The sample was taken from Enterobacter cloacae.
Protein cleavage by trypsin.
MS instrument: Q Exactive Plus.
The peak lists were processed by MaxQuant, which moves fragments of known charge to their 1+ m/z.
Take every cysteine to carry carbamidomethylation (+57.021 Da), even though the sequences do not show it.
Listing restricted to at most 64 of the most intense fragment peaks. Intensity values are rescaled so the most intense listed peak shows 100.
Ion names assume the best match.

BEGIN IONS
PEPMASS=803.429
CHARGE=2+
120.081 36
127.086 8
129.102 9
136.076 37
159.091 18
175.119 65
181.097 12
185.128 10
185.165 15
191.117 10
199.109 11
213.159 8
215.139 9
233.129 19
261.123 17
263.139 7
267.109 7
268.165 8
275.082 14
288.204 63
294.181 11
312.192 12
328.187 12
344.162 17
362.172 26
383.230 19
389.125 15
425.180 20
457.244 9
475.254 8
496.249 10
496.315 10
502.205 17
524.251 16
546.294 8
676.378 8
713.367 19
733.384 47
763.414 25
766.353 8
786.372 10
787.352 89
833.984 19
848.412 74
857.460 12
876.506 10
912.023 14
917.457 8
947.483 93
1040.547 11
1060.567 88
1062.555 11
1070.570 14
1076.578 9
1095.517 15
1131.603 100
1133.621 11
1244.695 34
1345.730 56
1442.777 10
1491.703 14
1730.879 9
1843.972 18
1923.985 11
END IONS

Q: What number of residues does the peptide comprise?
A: 14 amino acid residues.

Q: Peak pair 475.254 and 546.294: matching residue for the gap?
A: Subtraction gives 71.040, which matches the residue mass of alanine (A) (71.037).

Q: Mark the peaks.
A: 175.119 [y1] | 288.204 [y2] | 733.384 [y6] | 848.412 [y7] | 947.483 [y8] | 1060.567 [y9] | 1131.603 [y10] | 1244.695 [y11] | 1345.730 [y12] | 1442.777 [y13] | 261.123 [b2] | 362.172 [b3] | 475.254 [b4] | 546.294 [b5] | 344.162 [b3-H2O] | 457.244 [b4-H2O] | 233.129 [a2] | 181.097 [PT-H2O internal] | 185.128 [LA internal] | 185.165 [LV-CO internal] | 199.109 [PT internal] | 213.159 [LV internal] | 215.139 [TL internal] | 294.181 [PTL-H2O internal] | 312.192 [PTL internal] | 328.187 [LVD internal] | 383.230 [PTLA internal] | 496.315 [PTLAL internal] | 136.076 [immonium Y]

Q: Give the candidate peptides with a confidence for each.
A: YPTLALVDSTQELR
P(correct): 99%